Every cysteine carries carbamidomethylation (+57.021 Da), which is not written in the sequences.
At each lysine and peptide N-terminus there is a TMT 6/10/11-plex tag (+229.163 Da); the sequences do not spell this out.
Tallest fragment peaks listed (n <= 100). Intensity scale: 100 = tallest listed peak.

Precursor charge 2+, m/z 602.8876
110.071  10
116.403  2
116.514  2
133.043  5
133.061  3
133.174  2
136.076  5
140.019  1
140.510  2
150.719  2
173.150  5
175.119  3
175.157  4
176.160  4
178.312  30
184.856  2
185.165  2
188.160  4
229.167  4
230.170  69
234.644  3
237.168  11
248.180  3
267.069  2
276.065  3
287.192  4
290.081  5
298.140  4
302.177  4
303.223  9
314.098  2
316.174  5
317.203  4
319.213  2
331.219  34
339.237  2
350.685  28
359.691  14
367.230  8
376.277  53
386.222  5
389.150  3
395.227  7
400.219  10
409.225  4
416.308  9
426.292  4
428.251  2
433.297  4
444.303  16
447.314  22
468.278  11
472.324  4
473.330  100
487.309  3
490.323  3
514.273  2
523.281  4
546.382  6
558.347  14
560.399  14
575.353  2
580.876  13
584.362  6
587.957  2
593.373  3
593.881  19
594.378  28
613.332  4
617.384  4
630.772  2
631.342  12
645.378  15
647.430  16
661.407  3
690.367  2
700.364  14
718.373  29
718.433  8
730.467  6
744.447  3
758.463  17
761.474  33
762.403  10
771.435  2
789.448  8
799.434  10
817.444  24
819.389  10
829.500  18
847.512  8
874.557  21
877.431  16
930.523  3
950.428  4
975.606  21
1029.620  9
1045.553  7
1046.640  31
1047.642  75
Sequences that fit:
  TINSLAK (45%)
  TLNSLAK (45%)
Ion assignments (top candidate): y1+ (376.277), y2+ (447.314), y3+ (560.399), y4+ (647.430), y5+ (761.474), y6+ (874.557), b1+ (331.219), b2+ (444.303), b3+ (558.347), b4+ (645.378), b5+ (758.463), b6+ (829.500), y5-NH3+ (744.447), b2-H2O+ (426.292), a1+ (303.223), a2+ (416.308), a4+ (617.384), a5+ (730.467), parent-H2O++ (593.881), parent-NH3++ (594.378), INSL internal (428.251), whole tag (230.170)
Likely interfering peptide: HTYSVIDCEPK/3 at m/z 602.99, with b2+ (468.278), y2+ (473.330), b3+ (631.342), b4+ (718.373), y4+ (762.403), b5+ (817.444), y5+ (877.431), b6+ (930.523), b7+ (1045.553)

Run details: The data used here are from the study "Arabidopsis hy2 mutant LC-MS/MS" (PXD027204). The biological source of the sample is Arabidopsis thaliana. The sample: strain: Col-4; material: seedlings; genotype: wild type; medium: half-strength Murashige and Skoog, 1% sucrose, agar; fraction: 5. Proteins were cut into peptides with trypsin. Instrument: Orbitrap Fusion Lumos; fragmentation: HCD.